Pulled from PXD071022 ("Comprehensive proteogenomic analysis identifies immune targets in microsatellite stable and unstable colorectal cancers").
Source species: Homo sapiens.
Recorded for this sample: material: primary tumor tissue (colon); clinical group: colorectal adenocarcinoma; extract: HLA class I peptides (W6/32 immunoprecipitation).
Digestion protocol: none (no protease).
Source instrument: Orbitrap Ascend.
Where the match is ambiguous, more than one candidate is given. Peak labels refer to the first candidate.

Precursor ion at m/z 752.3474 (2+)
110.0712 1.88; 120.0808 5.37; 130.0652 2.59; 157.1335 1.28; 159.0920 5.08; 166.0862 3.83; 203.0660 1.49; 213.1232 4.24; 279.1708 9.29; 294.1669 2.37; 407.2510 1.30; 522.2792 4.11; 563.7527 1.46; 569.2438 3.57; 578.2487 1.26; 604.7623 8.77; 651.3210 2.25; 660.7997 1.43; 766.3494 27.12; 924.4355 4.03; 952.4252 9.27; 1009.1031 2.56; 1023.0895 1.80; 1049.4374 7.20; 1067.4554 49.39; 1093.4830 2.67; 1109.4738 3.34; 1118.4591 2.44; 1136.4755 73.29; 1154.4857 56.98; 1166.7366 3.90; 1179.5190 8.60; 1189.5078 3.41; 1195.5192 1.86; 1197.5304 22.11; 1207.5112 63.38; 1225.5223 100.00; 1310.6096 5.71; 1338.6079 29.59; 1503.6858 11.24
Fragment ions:
* 110.0712 = Imm-H
* 120.0808 = Imm-F
* 159.0920 = Imm-W
* 166.0862 = y1
* 203.0660 = internal-DS
* 279.1708 = y2
* 294.1669 = b2
* 407.2510 = b3
* 522.2792 = b4
* 651.3210 = b5
* 660.7997 = b11-18^2+
* 766.3494 = b6
* 924.4355 = a7
* 952.4252 = b7
* 1049.4374 = b8-18
* 1067.4554 = b8
* 1136.4755 = b9-18
* 1154.4857 = b9
* 1197.5304 = a10
* 1207.5112 = b10-18
* 1225.5223 = b10
* 1310.6096 = a11
* 1338.6079 = b11
* 1503.6858 = precursor
Suggested sequence: HRLDEDWDSALF (99%)
Modified residues: none
Chemical formula: C67H94N18O22
Calculated mass: 1502.6790 Da
Explained intensity: 90%
Cleavages seen: 10 of 11
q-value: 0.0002
Species: Homo sapiens
Observed mass: 1502.680 Da